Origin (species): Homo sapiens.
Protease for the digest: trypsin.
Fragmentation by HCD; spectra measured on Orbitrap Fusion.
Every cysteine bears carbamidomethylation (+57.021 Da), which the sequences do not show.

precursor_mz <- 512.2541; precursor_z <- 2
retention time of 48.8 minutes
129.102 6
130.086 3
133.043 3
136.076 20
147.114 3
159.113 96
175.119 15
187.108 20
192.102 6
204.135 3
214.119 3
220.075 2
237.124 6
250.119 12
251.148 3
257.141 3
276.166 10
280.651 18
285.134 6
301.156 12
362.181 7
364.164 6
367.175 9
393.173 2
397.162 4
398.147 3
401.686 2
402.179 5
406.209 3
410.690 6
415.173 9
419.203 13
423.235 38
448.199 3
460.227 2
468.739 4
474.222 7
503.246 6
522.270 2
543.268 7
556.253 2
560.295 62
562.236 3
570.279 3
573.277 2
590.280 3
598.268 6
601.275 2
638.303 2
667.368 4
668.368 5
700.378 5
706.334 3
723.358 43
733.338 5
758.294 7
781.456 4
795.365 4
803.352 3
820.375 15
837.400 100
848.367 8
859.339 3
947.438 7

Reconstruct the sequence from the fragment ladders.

A neutral mass of 1022.494 Da follows from the precursor at m/z 512.2541 with charge 2+.

y series, read from the C-terminus, beginning at water plus a proton (19.018):
y1 175.119: +156.101 = R
y2 276.166: +101.047 = T
y3 423.235: +147.069 = F
y4 560.295: +137.060 = H
y5 723.358: +163.063 = Y
y6 837.400: +114.042 = N
MH+ minus the last y ion: 186.10 = tentatively S + V, order unknown

Here is the b series, read from the N-terminus and starting from a proton (1.007):
b2 187.108: +186.101 = tentatively S + V, order unknown
b(n) 601.275: +414.167 = a gap that this step does not resolve
From the last b ion to the whole peptide (MH+ - H2O): 404.22 = a gap that this step does not resolve

Together the steps give [186.101]NYHFTR, with each open stretch written as its mass.

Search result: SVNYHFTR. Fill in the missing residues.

- SV: calculated 186.100, observed 186.101
Whole peptide: calculated 1022.493 Da, measured 1022.494.

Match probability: 99%
Assigned peaks:
* 837.400 = y6+
* 159.113 = a2+
* 560.295 = y4+
* 723.358 = y5+
* 423.235 = y3+
* 187.108 = b2+
* 136.076 = immonium Y
* 280.651 = y4++
* 820.375 = y6-NH3+
* 175.119 = y1+
* 419.203 = y6++
* 276.166 = y2+
* 415.173 = int NYH
* 362.181 = y5++
* 543.268 = y4-NH3+
* 503.246 = prec-H2O++
* 285.134 = int HF
* 410.690 = y6-NH3++
* 468.739 = y7++
* 706.334 = y5-NH3+
* 406.209 = y3-NH3+
* 214.119 = int VN
* 257.141 = int HF-CO
* 448.199 = int YHF
* 460.227 = y7-NH3++
* 573.277 = a5+
* 601.275 = b5+